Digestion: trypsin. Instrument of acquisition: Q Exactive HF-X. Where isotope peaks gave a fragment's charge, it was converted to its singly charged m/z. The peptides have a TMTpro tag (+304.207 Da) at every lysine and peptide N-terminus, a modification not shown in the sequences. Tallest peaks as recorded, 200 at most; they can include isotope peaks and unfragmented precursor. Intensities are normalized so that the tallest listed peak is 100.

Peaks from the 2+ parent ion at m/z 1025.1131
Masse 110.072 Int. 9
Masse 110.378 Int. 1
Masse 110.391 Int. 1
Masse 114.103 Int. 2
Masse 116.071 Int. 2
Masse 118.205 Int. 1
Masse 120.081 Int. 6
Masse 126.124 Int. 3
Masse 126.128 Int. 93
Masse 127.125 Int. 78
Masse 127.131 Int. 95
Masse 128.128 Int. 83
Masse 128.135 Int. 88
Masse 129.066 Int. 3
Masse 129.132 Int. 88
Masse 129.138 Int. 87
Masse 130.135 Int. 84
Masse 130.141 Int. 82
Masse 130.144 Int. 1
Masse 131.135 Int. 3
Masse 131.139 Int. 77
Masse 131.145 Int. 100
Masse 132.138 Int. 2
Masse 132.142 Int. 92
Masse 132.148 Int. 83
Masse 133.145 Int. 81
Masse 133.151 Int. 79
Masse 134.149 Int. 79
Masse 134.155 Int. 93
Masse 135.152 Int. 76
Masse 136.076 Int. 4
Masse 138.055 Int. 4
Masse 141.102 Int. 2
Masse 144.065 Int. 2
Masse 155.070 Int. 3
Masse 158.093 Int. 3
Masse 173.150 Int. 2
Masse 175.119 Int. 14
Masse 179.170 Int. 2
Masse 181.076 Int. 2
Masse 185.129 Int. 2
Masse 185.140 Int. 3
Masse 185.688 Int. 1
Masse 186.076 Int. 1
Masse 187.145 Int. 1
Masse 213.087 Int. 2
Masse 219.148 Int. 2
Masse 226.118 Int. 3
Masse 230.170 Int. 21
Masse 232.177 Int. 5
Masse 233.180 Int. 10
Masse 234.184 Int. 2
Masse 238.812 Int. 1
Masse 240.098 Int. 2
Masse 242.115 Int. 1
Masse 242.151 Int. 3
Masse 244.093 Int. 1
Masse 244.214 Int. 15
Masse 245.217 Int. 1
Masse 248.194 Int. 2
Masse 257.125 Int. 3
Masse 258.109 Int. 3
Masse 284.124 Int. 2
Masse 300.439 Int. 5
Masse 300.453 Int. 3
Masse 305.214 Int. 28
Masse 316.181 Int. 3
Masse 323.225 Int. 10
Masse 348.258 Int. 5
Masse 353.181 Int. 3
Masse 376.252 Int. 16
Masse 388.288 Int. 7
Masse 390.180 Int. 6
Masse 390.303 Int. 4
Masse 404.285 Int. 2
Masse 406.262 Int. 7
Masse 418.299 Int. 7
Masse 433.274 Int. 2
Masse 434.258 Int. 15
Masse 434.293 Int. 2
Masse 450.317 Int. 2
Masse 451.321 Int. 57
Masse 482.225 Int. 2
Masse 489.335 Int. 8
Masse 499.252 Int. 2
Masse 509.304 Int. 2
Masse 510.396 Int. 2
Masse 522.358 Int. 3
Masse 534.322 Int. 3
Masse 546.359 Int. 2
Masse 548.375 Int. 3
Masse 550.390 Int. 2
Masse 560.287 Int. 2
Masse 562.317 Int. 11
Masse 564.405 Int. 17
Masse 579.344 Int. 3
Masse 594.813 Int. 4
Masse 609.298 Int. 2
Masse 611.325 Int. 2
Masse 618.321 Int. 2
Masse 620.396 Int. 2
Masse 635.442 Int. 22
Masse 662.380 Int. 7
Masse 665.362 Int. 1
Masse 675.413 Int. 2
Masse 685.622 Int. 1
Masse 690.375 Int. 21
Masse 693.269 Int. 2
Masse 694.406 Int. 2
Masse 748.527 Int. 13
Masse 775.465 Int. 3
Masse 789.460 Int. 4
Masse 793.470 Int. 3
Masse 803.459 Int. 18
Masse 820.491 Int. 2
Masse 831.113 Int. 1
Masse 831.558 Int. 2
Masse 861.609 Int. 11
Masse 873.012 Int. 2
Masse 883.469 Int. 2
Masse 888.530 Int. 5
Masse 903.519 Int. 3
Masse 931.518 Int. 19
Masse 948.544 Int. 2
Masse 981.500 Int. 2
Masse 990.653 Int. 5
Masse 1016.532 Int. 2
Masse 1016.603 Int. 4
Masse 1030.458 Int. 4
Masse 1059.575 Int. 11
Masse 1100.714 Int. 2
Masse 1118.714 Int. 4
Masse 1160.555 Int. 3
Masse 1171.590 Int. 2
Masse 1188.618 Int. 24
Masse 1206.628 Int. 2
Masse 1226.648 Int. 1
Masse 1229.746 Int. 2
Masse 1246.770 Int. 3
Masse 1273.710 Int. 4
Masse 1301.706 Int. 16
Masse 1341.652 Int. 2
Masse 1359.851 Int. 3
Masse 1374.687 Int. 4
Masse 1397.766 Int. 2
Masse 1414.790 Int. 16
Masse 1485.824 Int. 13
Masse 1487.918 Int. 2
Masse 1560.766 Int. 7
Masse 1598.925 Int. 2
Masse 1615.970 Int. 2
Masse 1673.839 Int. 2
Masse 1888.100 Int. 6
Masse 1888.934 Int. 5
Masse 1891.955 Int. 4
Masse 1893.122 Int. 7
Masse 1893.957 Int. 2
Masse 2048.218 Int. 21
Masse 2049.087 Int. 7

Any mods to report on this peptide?
None.

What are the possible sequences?
EQQLQQELLALK
Conf.: 0.99

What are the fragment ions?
[(451.321, "y1"), (564.405, "y2"), (635.442, "y3"), (748.527, "y4"), (861.609, "y5"), (990.653, "y6"), (1118.714, "y7"), (1246.770, "y8"), (1359.851, "y9"), (1487.918, "y10"), (1615.970, "y11"), (434.258, "b1"), (562.317, "b2"), (690.375, "b3"), (803.459, "b4"), (931.518, "b5"), (1059.575, "b6"), (1188.618, "b7"), (1301.706, "b8"), (1414.790, "b9"), (1485.824, "b10"), (434.293, "y1-17"), (1229.746, "y8-17"), (1171.590, "b7-17"), (1397.766, "b9-17"), (406.262, "a1"), (534.322, "a2"), (662.380, "a3"), (775.465, "a4"), (903.519, "a5"), (1273.710, "a8"), (1016.603, "parent-17(2+)"), (185.129, "internal-LA"), (240.098, "internal-QE-18"), (242.151, "internal-QL"), (257.125, "internal-QQ"), (258.109, "internal-QE"), (499.252, "internal-LQQE"), (305.214, "cleaved tag"), (126.124, "reporter"), (126.128, "reporter"), (127.125, "reporter"), (127.131, "reporter"), (128.128, "reporter"), (128.135, "reporter"), (129.132, "reporter"), (129.138, "reporter"), (130.135, "reporter"), (130.141, "reporter"), (130.144, "reporter"), (131.135, "reporter"), (131.139, "reporter"), (131.145, "reporter"), (132.138, "reporter"), (132.142, "reporter"), (132.148, "reporter"), (133.145, "reporter"), (133.151, "reporter"), (134.149, "reporter"), (134.155, "reporter"), (135.152, "reporter")]

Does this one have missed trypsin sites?
No missed sites.

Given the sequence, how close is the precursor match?
Taking 1025.1136 as the calculated m/z, the error equals -0.5 ppm.

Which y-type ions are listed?
y1, y2, y3, y4, y5, y6, y7, y8, y9, y10 and y11.

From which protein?
Histone deacetylase 4 (HDAC4, P56524), residues 68 to 79; it is shared, with other genes numbering 1.